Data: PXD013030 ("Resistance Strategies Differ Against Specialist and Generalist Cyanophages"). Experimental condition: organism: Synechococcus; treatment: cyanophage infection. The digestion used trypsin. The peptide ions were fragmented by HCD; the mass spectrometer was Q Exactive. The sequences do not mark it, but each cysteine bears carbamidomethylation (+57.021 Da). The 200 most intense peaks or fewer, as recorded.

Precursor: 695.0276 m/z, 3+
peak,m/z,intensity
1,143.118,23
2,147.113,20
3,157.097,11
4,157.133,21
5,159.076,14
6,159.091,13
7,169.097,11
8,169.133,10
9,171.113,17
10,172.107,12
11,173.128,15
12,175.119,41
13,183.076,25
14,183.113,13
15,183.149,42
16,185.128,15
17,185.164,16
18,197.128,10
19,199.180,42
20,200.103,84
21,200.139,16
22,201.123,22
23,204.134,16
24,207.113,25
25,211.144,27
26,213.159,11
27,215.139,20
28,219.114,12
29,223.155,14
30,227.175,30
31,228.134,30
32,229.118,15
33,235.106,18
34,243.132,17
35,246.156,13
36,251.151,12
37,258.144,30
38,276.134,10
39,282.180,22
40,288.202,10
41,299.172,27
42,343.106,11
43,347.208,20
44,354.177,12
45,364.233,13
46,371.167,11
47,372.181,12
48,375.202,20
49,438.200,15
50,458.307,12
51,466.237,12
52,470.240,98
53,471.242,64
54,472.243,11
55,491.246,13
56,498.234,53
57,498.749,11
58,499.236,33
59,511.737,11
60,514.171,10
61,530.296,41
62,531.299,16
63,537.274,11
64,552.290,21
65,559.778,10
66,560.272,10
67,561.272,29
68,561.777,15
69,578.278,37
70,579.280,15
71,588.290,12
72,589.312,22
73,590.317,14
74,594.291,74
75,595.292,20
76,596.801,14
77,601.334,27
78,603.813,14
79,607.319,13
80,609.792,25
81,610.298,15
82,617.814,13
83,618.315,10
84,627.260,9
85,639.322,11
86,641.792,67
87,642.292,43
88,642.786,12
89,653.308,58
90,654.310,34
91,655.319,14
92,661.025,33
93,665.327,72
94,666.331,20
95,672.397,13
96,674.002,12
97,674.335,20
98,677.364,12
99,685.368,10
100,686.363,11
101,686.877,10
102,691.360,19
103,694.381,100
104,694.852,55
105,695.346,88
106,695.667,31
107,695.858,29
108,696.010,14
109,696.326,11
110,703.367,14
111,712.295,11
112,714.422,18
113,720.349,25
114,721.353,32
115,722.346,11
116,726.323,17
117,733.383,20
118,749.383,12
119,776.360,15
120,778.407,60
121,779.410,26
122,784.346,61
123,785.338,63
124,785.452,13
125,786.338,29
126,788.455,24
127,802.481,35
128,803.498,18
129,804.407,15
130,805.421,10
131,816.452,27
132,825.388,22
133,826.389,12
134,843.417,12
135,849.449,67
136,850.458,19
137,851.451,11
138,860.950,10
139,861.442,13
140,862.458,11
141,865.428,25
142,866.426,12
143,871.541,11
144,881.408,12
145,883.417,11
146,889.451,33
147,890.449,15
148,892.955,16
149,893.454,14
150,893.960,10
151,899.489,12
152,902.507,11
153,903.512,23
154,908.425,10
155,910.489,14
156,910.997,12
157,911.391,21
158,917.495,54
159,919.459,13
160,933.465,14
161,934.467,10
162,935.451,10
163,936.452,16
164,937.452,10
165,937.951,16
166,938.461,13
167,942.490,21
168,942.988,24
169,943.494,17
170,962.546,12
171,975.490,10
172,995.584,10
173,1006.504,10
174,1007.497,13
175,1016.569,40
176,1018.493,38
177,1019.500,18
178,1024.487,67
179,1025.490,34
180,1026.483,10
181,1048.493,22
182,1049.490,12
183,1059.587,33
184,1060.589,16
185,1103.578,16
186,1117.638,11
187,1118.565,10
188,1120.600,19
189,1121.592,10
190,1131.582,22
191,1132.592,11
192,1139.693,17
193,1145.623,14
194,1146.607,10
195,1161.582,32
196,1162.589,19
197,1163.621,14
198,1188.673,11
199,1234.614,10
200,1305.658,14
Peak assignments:
147.11	y1
172.11	a2
183.08	b2-17
200.10	b2
228.13	internal AGV
282.18	internal PIA
299.17	b3
438.20	y4
514.17	internal TCHD
530.30	y11^2
537.27	y5
561.27	b10^2
561.78	b10^2 iso1
594.29	y6
595.29	y6 iso1
617.81	b11^2
618.32	b11^2 iso1
665.33	y7
666.33	y7 iso1
778.41	y8
779.41	y8 iso1
785.45	y9-64
843.42	y16^2
849.45	y9
850.46	y9 iso1
860.95	y17-64^2
892.96	y17^2
893.45	y17^2 iso1
893.96	y17^2 iso2
910.49	y18-64^2
911.00	y18-64^2 iso1
942.49	y18^2
942.99	y18^2 iso1
943.49	y18^2 iso2
995.58	y11-64
1024.49	b9
1025.49	b9 iso1
1059.59	y11
1060.59	y11 iso1
1234.61	b11
1305.66	b12
Top candidate: AQVVTCHDLPIALAGVM[Oxidation]GSK, 0.99
Modified residues: oxidation on M17
Calculated monoisotopic mass: 2082.0602 Da
Error: +0.4 ppm
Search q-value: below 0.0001
Precursor neutral mass: 2082.061 Da
Probably co-isolated: LLHPELVIDDASSLSDTQK (3+), giving b2 227.18, b3 364.23, y4 491.25, y5 578.28, y6 691.36, b7 802.48, y8 865.43, b10 1145.62